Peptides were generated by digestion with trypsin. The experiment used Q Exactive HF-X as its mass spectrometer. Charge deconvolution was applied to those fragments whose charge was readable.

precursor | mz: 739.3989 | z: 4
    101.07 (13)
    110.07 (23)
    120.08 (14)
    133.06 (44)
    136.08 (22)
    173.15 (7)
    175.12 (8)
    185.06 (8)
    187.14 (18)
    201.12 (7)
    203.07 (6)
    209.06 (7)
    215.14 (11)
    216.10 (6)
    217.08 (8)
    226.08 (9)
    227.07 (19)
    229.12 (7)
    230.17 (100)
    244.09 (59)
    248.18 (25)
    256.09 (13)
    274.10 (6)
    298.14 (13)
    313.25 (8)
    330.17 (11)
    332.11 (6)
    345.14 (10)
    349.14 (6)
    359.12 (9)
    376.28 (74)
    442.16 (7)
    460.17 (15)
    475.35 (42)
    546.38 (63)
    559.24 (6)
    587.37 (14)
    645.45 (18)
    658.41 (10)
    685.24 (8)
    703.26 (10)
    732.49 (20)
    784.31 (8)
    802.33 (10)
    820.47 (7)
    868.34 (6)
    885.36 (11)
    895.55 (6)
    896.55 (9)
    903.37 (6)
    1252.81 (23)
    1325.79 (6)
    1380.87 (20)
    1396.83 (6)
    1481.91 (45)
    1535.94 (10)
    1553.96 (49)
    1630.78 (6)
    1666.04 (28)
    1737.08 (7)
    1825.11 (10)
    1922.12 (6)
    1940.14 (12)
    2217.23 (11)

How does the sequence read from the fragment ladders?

The uncharged mass of the precursor at m/z 739.3989 (4+) is 2953.566 Da.

For the y series, read from the C-terminus and start from water plus a proton (19.018):
y1 376.28: +357.26 = K(+229.16)
y2 475.35: +99.07 = V
y3 546.38: +71.03 = A
y4 645.45: +99.07 = V
y5 732.49: +87.04 = S
y6 895.55: +163.06 = Y
y7 1252.81: +357.26 = K(+229.16)
y8 1380.87: +128.06 = Q
y9 1481.91: +101.04 = T
y11 1666.04: +184.13 = perhaps A + L/I (order unknown)
y12 1737.08: +71.04 = A
From the final y ion to the full peptide (MH+): 1217.49 = a gap, left open

b series, N-terminal residue first, counted from a proton (1.007):
b2 244.09: +243.08 = perhaps D + Q, or E + N, or G + W (order unknown)
b3 345.14: +101.05 = T
b4 460.17: +115.03 = D
b6 703.26: +243.09 = perhaps D + Q, or E + N, or G + W (order unknown)
b7 802.33: +99.07 = V
b8 903.37: +101.04 = T

Joining the ladders at b 903.37 and y 1737.08: 315.13 = perhaps E + W (order unknown)

From these steps alone: [243.08 Da]TD[243.09 Da]VT[315.13 Da]A[184.13 Da]TQK(+229.16)YSVAVK(+229.16).

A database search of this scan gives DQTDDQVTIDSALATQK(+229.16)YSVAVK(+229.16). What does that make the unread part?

Gap 243.08 -> DQ (243.086)
Gap 243.09 -> DQ (243.086)
Gap 315.13 -> IDS (315.143)
Gap 184.13 -> LA (184.121)
Total: 2953.565 Da calculated, 2953.566 Da from the precursor.

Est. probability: 99%
Peaks accounted for: [(101.07, "immonium Q"), (136.08, "immonium Y"), (185.06, "internal DS-H2O"), (187.14, "internal TI-CO"), (201.12, "internal VT"), (203.07, "internal DS"), (215.14, "internal TI"), (216.10, "a2"), (217.08, "internal TD"), (226.08, "b2-H2O"), (227.07, "b2-NH3"), (229.12, "internal ID"), (230.17, "cleaved tag"), (244.09, "b2"), (256.09, "internal DSA-H2O"), (274.10, "internal DSA"), (330.17, "internal TID"), (332.11, "internal TDD"), (345.14, "b3"), (359.12, "internal DDQ"), (376.28, "y1"), (442.16, "b4-H2O"), (460.17, "b4"), (475.35, "y2"), (546.38, "y3"), (587.37, "internal TQK(+229.16)"), (645.45, "y4"), (658.41, "internal ATQK(+229.16)"), (685.24, "b6-H2O"), (703.26, "b6"), (732.49, "y5"), (784.31, "b7-H2O"), (802.33, "b7"), (885.36, "b8-H2O"), (895.55, "y6"), (903.37, "b8"), (1252.81, "y7"), (1380.87, "y8"), (1481.91, "y9"), (1666.04, "y11"), (1737.08, "y12")]